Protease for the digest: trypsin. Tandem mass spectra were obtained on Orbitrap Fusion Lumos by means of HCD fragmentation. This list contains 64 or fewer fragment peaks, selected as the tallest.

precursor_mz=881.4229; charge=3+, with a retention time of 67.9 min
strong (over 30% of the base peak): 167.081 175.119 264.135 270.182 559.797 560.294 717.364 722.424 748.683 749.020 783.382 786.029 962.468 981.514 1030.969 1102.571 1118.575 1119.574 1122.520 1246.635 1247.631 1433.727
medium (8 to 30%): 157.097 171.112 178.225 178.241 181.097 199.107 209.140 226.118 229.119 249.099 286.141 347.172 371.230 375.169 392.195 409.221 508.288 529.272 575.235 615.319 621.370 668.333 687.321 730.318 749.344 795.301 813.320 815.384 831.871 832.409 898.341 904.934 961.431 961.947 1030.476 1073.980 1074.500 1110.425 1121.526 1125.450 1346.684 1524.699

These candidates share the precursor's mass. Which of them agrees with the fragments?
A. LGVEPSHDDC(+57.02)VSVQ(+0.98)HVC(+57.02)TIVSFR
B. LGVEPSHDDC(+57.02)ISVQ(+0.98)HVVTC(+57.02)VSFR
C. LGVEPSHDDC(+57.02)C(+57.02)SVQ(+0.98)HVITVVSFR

Selected: A, LGVEPSHDDC(+57.02)VSVQ(+0.98)HVC(+57.02)TIVSFR.

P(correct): 0.95
Fragment matches: y8 = 981.514, y9 M+1 = 1119.574, y9 = 1118.575, y19(2+) = 1122.520, y10 = 1247.631, y1 = 175.119, b3 = 270.182, y12 = 1433.727, y6 = 722.424, y9(2+) M+1 = 560.294, y12(2+) = 717.364, y17(2+) M+1 = 1030.969, y9(2+) = 559.797, y3 = 409.221, y4 = 508.288, b2 = 171.112, internal-C(+57.02)TI = 375.169, y11 = 1346.684, y10-H2O(2+) = 615.319, y18(2+) = 1073.980, y16(2+) = 961.947, internal-GV = 157.097, y5 = 621.370, internal-GVE = 286.141, internal-VE = 229.119, y17(2+) = 1030.476, y3-NH3 = 392.195